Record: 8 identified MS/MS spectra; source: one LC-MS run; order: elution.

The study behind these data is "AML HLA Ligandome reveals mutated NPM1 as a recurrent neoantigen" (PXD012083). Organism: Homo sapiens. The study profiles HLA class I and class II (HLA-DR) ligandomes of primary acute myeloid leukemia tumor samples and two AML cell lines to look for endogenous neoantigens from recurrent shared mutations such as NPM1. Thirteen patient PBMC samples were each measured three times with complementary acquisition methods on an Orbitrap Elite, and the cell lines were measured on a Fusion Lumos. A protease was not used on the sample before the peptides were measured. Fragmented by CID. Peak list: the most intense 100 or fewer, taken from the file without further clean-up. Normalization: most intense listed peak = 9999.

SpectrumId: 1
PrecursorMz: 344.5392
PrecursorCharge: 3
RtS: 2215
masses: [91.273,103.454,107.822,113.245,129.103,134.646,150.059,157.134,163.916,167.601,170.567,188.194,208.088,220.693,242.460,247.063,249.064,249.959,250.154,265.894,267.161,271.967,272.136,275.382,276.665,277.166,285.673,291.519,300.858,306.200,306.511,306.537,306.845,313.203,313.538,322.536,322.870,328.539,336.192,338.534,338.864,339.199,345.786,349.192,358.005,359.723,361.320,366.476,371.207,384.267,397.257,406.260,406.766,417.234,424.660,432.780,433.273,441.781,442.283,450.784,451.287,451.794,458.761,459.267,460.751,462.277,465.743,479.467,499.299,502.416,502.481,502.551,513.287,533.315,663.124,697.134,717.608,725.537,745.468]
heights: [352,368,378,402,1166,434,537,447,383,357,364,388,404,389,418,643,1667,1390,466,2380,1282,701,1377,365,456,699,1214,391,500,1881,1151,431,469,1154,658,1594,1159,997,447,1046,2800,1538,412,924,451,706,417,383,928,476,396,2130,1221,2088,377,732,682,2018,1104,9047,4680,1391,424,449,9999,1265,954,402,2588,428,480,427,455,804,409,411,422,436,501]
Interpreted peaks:
  150.059 y1
  349.192 y3
  462.277 y4
  533.315 y5
  267.161 y5++
  306.200 y8+++
  272.136 b2
  371.207 b3
  499.299 b4
  250.154 b4++
  285.673 b5++
  406.260 b7++
  441.781 b8++
  276.665 b5-H2O++
  397.257 b7-H2O++
  432.780 b8-H2O++
  433.273 b8-NH3++
  338.534 prec-H2O+++
  338.864 prec-NH3+++
  306.537 y8+++ iso1
  339.199 prec-NH3+++ iso1
  406.766 b7++ iso1
  442.283 b8++ iso1
Interpretation: DRVKALKAM
Conf.: 0.99
Next best: none close
Elemental formula: C44H82N14O12S

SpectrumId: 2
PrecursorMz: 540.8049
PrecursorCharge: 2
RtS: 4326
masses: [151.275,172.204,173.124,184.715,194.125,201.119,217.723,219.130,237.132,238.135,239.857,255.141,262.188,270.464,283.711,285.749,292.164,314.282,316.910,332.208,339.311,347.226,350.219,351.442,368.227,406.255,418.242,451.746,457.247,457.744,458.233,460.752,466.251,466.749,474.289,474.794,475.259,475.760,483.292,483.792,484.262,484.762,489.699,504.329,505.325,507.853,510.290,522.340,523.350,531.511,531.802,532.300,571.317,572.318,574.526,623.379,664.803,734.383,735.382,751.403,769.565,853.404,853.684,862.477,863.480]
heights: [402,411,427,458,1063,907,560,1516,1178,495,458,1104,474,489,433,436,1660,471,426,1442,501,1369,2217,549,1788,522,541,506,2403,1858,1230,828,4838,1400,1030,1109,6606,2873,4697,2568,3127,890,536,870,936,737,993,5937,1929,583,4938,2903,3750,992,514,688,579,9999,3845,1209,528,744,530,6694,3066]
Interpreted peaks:
  219.130 y2
  347.226 y3
  510.290 y4
  623.379 y5
  483.292 y8++
  458.233 b4
  571.317 b5
  734.383 b6
  862.477 b7
  475.259 b8++
  201.119 y2-H2O
  474.289 y8-H2O++
  466.251 b8-H2O++
  531.802 prec-H2O++
  292.164 internal YK
  466.749 b8-H2O++ iso1
  474.794 y8-H2O++ iso1
  475.760 b8++ iso1
  483.792 y8++ iso1
  532.300 prec-H2O++ iso1
  572.318 b5 iso1
  735.382 b6 iso1
  863.480 b7 iso1
Interpretation: DRSVLYKSL
Conf.: 0.99
Next best: none close
Elemental formula: C48H81N13O15

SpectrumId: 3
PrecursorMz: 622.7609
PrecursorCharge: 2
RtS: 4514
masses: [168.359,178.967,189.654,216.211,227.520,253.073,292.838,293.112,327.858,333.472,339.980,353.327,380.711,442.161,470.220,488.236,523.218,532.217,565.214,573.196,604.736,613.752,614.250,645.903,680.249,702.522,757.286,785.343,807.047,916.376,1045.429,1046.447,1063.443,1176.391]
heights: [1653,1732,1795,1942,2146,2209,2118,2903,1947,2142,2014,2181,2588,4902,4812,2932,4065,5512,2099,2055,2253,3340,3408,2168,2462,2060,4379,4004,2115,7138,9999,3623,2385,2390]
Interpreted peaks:
  442.161 y3
  573.196 y4
  757.286 y6
  488.236 b4
  1063.443 b9
  532.217 b9++
  293.112 y2-H2O
  470.220 b4-H2O
  785.343 b7-H2O
  916.376 b8-H2O
  1045.429 b9-H2O
  523.218 b9-H2O++
  613.752 prec-H2O++
  614.250 prec-NH3++
Interpretation: ETKEPSMMEY
Conf.: 0.90
Next best: none close
Elemental formula: C52H81N11O20S2

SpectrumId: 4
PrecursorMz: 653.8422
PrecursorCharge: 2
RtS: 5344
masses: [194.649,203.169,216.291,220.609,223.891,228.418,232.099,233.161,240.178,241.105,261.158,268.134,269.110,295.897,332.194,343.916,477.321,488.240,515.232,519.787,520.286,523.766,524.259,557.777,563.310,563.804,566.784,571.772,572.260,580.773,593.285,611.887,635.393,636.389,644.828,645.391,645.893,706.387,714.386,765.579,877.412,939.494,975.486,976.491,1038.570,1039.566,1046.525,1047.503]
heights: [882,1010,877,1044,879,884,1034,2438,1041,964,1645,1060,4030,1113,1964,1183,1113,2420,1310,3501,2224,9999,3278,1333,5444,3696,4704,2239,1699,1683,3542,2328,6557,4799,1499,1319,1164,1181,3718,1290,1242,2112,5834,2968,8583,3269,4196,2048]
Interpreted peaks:
  269.110 y2
  593.285 y6
  975.486 y9
  488.240 y9++
  1046.525 y10
  523.766 y10++
  261.158 b2
  332.194 b3
  714.386 b6
  939.494 b9
  1038.570 b10
  519.787 b10++
  563.310 b11++
  233.161 a2
  644.828 prec-H2O++
  520.286 b10++ iso1
  976.491 y9 iso1
  1039.566 b10 iso1
Interpretation: FIAPREPGAVSY
Conf.: 0.99
Next best: none close
Elemental formula: C61H91N15O17

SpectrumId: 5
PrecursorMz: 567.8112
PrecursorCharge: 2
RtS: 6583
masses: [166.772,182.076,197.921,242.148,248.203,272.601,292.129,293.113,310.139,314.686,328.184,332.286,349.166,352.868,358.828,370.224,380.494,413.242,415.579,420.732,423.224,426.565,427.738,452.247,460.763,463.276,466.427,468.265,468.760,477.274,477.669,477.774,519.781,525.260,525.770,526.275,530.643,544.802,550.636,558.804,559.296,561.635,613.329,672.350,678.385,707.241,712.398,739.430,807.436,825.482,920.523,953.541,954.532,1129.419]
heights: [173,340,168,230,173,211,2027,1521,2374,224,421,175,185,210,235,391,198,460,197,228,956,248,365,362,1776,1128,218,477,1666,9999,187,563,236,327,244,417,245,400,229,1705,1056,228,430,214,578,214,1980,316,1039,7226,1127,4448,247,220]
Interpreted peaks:
  310.139 y2
  423.224 y3
  807.436 y6
  920.523 y7
  460.763 y7++
  328.184 b3
  613.329 b5
  712.398 b6
  825.482 b7
  413.242 b7++
  953.541 b8
  477.274 b8++
  292.129 y2-H2O
  293.113 y2-NH3
  452.247 y7-NH3++
  468.265 b8-H2O++
  468.760 b8-NH3++
  558.804 prec-H2O++
  559.296 prec-NH3++
  242.148 internal IQ
  477.774 b8++ iso1
Interpretation: DVIERVIQY
Conf.: 0.99
Next best: none close
Elemental formula: C51H83N13O16

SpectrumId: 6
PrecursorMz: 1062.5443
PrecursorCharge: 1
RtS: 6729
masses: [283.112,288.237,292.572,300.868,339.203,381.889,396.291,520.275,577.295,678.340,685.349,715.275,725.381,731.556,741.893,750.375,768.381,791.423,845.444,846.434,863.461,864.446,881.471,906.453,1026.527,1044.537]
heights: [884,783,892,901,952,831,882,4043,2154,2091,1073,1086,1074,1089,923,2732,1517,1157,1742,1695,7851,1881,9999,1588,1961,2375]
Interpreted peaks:
  520.275 y4
  577.295 y5
  678.340 y6
  791.423 y7
  906.453 y8
  768.381 b8
  881.471 b9
  750.375 b8-H2O
  863.461 b9-H2O
  864.446 b9-NH3
  1044.537 prec-H2O
  339.203 internal PQL
Interpretation: GVDLTGPQLY
Conf.: 0.99
Next best: none close
Elemental formula: C48H75N11O16

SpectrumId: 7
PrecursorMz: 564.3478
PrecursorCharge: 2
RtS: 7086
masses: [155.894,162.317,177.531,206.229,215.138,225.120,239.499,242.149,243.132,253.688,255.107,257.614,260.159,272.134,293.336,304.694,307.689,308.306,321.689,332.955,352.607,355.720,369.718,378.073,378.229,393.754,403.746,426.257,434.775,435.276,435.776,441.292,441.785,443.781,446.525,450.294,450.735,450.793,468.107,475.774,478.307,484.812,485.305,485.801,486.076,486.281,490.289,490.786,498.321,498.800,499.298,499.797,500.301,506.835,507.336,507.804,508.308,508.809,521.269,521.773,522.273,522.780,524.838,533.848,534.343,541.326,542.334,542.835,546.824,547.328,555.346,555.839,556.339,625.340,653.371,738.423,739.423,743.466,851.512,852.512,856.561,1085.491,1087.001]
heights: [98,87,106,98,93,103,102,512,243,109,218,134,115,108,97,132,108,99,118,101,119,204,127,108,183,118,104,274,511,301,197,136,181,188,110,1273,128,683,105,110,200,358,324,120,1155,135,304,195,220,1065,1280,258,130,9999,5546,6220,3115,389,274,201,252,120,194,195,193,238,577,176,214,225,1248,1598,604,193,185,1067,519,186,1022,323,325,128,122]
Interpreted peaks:
  260.159 y2
  743.466 y6
  856.561 y7
  506.835 y8++
  272.134 b2
  541.326 b4
  321.689 b5++
  378.229 b6++
  434.775 b7++
  498.800 b8++
  242.149 y2-H2O
  243.132 y2-NH3
  498.321 y8-NH3++
  255.107 b2-NH3
  625.340 b5-NH3
  738.423 b6-NH3
  369.718 b6-NH3++
  851.512 b7-NH3
  426.257 b7-NH3++
  490.289 b8-NH3++
  555.346 prec-H2O++
  555.839 prec-NH3++
  215.138 internal TL
  435.276 b7++ iso1
  435.776 b7++ iso2
  490.786 b8-NH3++ iso1
  499.298 b8++ iso1
  499.797 b8++ iso2
  500.301 b8++ iso3
  507.336 y8++ iso1
  556.339 prec-NH3++ iso1
  739.423 b6-NH3 iso1
  852.512 b7-NH3 iso1
Interpretation: DRLRTLLQL
Conf.: 0.99
Next best: none close
Elemental formula: C49H90N16O14

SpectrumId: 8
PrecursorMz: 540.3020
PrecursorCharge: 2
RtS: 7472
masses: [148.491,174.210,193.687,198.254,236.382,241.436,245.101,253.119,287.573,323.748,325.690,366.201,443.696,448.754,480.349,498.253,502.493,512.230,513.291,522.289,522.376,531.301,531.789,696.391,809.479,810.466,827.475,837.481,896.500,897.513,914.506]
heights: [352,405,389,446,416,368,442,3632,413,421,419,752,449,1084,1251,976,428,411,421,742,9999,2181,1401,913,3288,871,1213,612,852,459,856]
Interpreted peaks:
  253.119 y2
  366.201 y3
  837.481 y7
  827.475 b7
  914.506 b8
  696.391 b6-H2O
  809.479 b7-H2O
  810.466 b7-NH3
  896.500 b8-H2O
  448.754 b8-H2O++
  531.301 prec-H2O++
  531.789 prec-NH3++
Interpretation: EIKETLLSF
Conf.: 0.98
Next best: none close
Elemental formula: C50H82N10O16